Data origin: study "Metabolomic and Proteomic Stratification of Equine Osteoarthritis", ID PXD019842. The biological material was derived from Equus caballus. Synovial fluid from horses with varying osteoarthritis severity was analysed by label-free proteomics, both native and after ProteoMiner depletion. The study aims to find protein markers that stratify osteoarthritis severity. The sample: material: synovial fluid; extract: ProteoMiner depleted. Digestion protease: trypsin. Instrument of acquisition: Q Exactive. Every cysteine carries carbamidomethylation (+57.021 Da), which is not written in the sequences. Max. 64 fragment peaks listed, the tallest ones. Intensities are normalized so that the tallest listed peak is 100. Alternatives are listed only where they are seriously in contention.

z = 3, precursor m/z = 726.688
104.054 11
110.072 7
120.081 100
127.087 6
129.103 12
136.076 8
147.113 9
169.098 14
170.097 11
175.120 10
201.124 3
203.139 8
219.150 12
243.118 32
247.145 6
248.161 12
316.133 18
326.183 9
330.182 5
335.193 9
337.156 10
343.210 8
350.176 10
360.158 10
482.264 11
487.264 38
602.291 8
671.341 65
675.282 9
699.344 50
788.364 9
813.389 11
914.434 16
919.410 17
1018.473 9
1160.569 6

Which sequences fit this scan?
PAM(ox)PFDLMVFVTNPDGSPAR (95%)

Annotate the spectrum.
104.054: immonium M | 120.081: immonium F | 169.098: b2 | 175.120: y1 | 201.124: int. VT | 219.150: int. VF-CO | 247.145: int. VF | 316.133: b3 | 326.183: y3-NH3 | 343.210: y3 | 350.176: y7++ | 360.158: int. PFD | 487.264: y5 | 602.291: y6 | 675.282: b6 | 699.344: y7 | 788.364: b7 | 813.389: y8 | 914.434: y9 | 919.410: b8 | 1018.473: b9 | 1160.569: y11

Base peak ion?
What appears at m/z 120.081 is immonium F, namely the immonium ion of phenylalanine.